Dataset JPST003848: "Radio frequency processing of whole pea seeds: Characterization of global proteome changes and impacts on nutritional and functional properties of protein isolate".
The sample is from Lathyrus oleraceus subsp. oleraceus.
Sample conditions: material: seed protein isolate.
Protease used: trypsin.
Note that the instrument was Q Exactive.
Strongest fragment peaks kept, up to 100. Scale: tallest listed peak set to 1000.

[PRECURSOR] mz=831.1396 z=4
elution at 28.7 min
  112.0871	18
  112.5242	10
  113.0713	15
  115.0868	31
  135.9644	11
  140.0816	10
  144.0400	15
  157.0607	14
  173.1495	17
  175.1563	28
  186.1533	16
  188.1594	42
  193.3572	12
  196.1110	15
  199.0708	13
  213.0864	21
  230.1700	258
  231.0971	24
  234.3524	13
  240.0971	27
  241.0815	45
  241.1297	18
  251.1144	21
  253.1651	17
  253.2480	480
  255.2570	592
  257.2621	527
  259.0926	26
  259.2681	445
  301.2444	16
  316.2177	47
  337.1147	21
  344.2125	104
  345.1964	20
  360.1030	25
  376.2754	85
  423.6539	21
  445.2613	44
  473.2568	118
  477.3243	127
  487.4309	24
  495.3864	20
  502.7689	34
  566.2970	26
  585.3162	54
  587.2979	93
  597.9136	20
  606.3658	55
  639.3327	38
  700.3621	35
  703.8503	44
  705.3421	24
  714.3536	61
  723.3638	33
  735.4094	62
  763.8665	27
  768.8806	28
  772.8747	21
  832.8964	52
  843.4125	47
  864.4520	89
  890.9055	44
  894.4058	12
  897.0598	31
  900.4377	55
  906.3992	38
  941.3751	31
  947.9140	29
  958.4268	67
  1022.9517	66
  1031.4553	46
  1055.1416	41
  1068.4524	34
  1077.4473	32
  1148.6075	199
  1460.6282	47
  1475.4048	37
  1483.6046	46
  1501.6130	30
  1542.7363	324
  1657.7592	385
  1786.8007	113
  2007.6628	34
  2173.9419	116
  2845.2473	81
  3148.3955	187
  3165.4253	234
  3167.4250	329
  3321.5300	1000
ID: (+229.16)-NENQQGLREEDDEEEEQREEETK(+229.16)
Conf.: confident, 99%
PTMs: a TMT 6/10/11-plex tag on the N-terminus and a TMT 6/10/11-plex tag on K23
Chemical formula: C127[13C]8H215N37[15N]2O58
Monoisotopic mass: 3320.5282 Da
Mass error: +0.3 ppm
Explained intensity: 49%
Bonds covered: 18 of 22
Neutral mass: 3320.529 Da
Peak identities:
imm(R-NH3) 112.0871
whole tag 230.1700
a1+ 316.2177
b1+ 344.2125
internal-EDD 360.1030
y1+ 376.2754
a2+ 445.2613
b2+ 473.2568
y2+ 477.3243
y7-NH3++ 566.2970
b8++ 585.3162
b3+ 587.2979
y3+ 606.3658
y8++ 639.3327
y9++ 703.8503
b10-H2O++ 705.3421
b10++ 714.3536
y4+ 735.4094
y11++ 832.8964
b5+ 843.4125
y5+ 864.4520
b6+ 900.4377
y13++ 947.9140
b14++ 958.4268
b15++ 1022.9517
y15-NH3++ 1068.4524
y7+ 1148.6075
b11+ 1542.7363
b12+ 1657.7592
b13+ 1786.8007
b16+ 2173.9419
b21+ 2845.2473
p+ 3321.5300